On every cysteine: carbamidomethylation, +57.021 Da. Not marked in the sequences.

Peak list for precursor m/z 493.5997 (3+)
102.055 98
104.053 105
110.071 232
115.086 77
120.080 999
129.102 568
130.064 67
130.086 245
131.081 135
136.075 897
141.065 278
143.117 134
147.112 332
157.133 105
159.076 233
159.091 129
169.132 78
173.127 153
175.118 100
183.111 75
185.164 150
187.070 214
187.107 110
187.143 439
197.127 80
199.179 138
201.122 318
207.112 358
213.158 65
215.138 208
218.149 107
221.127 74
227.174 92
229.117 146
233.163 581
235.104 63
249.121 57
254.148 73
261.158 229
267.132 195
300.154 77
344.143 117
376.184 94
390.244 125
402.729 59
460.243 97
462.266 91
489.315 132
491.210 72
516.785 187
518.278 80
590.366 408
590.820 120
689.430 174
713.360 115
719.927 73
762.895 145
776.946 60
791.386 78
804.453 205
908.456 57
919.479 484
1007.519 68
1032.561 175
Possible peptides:
- ADIFLDDVTVSRK	firm, 99%
Modifications: none | Molecular formula: C65H107N17O22 | Explained intensity: 38% | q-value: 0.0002 | Measured neutral mass: 1477.777 Da
Interpreted peaks: 120.080: imm F, 129.102: y1-18, 919.479: y8, 147.112: y1, 130.086: y1-17, 159.076: a2, 187.070: b2, 804.453: y7, 516.785: y9(2+), 1032.561: y9, 689.430: y6, 489.315: y4, 390.244: y3, 344.143: LDD internal, 460.243: y8(2+), 376.184: DIF internal, 300.154: b3, 491.210: FLDD internal, 402.729: y7(2+)

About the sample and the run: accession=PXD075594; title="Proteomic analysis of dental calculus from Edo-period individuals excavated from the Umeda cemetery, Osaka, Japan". Palaeoproteomic analysis of dental calculus from premodern commoners buried in an urban cemetery, used to identify dietary proteins and assess the accessibility of food items. Calculus from each individual was extracted separately, and EDTA and pellet fractions were analysed by LC-MS/MS alongside bone collagen stable isotope analysis. Sample details: organism: Homo sapiens; material: dental calculus (archaeological). The protein sample was treated with trypsin for digestion. Instrument: Q Exactive Plus (fragmentation by HCD).